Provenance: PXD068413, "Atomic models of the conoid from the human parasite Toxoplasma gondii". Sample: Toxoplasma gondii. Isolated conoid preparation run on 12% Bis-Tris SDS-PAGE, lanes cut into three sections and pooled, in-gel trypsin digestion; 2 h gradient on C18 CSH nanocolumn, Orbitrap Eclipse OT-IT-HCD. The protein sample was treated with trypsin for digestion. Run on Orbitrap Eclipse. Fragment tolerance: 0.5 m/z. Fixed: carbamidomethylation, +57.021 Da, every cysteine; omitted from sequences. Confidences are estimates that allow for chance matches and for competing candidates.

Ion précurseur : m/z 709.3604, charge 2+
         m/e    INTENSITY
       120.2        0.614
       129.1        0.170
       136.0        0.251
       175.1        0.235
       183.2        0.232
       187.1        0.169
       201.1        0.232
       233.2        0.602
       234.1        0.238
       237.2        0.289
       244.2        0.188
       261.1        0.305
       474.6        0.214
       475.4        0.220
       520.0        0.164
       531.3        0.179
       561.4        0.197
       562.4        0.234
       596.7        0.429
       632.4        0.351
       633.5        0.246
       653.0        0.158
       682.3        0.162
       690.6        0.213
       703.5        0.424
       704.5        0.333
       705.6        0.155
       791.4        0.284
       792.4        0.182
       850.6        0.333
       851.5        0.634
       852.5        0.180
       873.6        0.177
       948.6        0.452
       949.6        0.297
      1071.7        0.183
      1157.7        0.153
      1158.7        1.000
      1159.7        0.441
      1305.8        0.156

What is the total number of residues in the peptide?
Residues: 13.

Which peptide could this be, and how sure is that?
LFSGYFAASGLER
Estimated probability: 99%

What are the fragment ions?
120.2 = immonium F, 136.0 = immonium Y, 175.1 = y1+, 233.2 = a2+, 261.1 = b2+, 474.6 = y4+, 561.4 = y5+, 632.4 = y6+, 653.0 = y12++, 703.5 = y7+, 850.6 = y8+, 1157.7 = y11+